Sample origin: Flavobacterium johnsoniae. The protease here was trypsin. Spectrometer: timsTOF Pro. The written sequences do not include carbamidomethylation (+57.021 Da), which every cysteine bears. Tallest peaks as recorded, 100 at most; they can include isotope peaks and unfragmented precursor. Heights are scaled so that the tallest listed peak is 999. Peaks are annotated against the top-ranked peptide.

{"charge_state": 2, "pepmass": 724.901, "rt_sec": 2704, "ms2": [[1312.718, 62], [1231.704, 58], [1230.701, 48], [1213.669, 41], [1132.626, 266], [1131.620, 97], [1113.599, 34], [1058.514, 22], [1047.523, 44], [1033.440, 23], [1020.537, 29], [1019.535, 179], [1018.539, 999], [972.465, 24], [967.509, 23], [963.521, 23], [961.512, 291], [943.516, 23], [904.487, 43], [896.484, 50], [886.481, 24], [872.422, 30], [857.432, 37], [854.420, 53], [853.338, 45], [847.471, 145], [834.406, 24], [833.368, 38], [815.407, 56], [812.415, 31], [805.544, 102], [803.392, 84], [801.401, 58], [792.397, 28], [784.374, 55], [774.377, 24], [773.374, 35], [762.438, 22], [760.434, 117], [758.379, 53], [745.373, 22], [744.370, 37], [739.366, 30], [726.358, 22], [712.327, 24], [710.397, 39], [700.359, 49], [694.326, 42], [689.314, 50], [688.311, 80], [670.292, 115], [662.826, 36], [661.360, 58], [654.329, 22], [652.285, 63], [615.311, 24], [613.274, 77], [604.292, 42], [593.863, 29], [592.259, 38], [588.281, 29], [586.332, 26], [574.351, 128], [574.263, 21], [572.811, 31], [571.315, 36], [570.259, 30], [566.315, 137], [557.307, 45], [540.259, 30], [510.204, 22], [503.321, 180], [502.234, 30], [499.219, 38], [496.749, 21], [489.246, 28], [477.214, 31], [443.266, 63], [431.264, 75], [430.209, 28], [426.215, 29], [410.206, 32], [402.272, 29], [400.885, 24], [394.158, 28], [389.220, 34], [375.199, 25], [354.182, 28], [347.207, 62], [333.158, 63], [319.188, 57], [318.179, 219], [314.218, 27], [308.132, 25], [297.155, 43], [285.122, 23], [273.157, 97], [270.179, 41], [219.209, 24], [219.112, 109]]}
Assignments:
m/z 1018.539: y11
m/z 961.512: y10
m/z 318.179: b3
m/z 503.321: y5
m/z 1019.535: a11
m/z 847.471: y8
m/z 566.315: y12^2+
m/z 574.351: y6
m/z 760.434: y7
m/z 219.112: b2
m/z 1131.620: y12
m/z 431.264: b4
m/z 1231.704: y13 M+1
m/z 1230.701: y13
m/z 557.307: y12-H2O^2+
m/z 1047.523: b11
m/z 904.487: y9
m/z 1213.669: y13-NH3
m/z 857.432: b9-H2O
m/z 1113.599: y12-H2O
m/z 1020.537: a11 M+1
m/z 402.272: y4
m/z 430.209: int(WATA)
m/z 886.481: y9-H2O
m/z 943.516: y10-H2O
Matches: {"FAVIGGGSWATAIAK": "99%"}
Mods: none; Elemental formula: C68H105N17O18; Share of listed intensity explained: 49%; Bonds covered: 10 of 14; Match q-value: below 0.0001; Species: Flavobacterium johnsoniae